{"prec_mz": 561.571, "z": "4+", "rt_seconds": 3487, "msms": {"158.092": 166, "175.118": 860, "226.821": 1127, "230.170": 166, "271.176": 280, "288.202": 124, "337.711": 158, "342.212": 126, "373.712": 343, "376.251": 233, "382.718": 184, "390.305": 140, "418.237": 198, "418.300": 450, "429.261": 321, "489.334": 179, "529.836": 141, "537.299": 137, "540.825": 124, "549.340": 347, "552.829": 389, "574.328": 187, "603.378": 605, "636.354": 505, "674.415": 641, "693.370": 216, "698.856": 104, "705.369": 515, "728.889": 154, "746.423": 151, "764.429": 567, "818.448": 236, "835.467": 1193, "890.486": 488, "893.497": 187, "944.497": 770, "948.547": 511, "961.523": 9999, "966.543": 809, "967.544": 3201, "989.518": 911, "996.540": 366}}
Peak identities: 158.092: y1-NH3 | 175.118: y1 | 376.251: b1 | 429.261: y4^2 | 489.334: b2 | 537.299: y6^2 | 603.378: b3 | 636.354: y8^2 | 674.415: b4 | 693.370: y9^2 | 728.889: y10^2
Possible identities:
* (tmtpro)-AINALANPTTN(deam)SYK(tmtpro)R [85%]
Mods: a TMTpro tag on the N-terminus, deamidation on N11 and a TMTpro tag on K14 | Observed mass: 2242.255 Da | Residues whose order the peaks leave open: P8-T9, T10-N11, S12-K14

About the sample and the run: Peptides were generated by digestion with trypsin. The spectra were recorded on Orbitrap Fusion Lumos.